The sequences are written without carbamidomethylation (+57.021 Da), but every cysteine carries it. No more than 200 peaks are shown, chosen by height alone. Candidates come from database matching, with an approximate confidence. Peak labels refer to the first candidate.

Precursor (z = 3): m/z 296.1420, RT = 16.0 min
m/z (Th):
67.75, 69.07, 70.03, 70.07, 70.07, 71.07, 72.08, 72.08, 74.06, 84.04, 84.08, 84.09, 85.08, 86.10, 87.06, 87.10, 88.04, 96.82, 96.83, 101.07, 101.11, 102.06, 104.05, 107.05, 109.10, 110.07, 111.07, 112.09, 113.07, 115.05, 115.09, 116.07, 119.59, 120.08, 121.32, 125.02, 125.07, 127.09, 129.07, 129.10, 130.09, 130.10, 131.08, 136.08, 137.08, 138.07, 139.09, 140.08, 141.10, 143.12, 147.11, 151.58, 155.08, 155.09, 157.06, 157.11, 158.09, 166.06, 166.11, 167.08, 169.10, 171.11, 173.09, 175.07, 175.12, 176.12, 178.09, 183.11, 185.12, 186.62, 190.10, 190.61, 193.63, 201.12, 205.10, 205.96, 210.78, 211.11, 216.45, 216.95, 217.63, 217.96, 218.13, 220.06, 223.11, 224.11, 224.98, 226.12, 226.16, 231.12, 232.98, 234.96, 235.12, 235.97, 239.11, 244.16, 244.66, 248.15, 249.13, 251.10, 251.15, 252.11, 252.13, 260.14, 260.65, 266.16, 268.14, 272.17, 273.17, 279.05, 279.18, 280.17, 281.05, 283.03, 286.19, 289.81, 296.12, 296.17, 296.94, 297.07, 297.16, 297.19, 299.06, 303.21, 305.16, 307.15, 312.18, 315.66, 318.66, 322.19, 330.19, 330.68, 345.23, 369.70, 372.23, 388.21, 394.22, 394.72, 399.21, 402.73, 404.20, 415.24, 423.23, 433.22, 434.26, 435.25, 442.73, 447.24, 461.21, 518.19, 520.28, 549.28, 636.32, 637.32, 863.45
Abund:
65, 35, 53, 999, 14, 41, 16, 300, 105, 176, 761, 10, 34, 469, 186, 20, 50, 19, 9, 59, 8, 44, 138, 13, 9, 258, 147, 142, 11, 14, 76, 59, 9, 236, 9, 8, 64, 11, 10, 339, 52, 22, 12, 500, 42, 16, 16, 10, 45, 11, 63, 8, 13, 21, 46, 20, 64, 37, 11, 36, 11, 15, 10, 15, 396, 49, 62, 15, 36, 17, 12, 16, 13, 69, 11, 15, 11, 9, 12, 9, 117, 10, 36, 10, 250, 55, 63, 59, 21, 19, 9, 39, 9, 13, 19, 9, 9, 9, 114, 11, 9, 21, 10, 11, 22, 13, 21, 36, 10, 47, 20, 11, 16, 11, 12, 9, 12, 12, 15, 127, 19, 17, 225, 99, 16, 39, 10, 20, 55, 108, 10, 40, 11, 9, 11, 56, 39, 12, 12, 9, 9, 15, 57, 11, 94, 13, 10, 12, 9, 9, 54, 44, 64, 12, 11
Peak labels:
84.08,immonium K-NH3
136.08,immonium Y
175.12,y1
223.11,a2
112.09,immonium R-NH3
104.05,immonium M
217.63,y3^2+
303.21,y2
434.26,y3
636.32,y5
158.09,y1-NH3
224.11,a2 13C
318.66,y5^2+
88.04,immonium D
176.12,y1 13C
549.28,y4
137.08,immonium Y 13C
218.13,y3^2+ 13C
85.08,immonium K-NH3 13C
157.11,y1-H2O
286.19,y2-NH3
637.32,y5 13C
251.10,b2
101.11,immonium K
Interpretation: SYSDMKR (firm)
Chemical formula: C36H59N11O13S
Cleavages seen: 5 of 6
Residues the ladder does not order: S1-Y2

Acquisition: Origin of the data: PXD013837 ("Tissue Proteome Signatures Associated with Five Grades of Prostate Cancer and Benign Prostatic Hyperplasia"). Source organism: Homo sapiens. Label-free proteomics profiled prostate tissues from prostate cancer patients across five Gleason-based grades relative to benign prostatic hyperplasia to find proteins that separate low and high grade disease. This deposit contains only the five benign prostatic hyperplasia tissues. Recorded for this sample: material: prostate tissue; clinical group: benign prostatic hyperplasia. Digestion protease: trypsin. Run on Q Exactive, fragmented with HCD.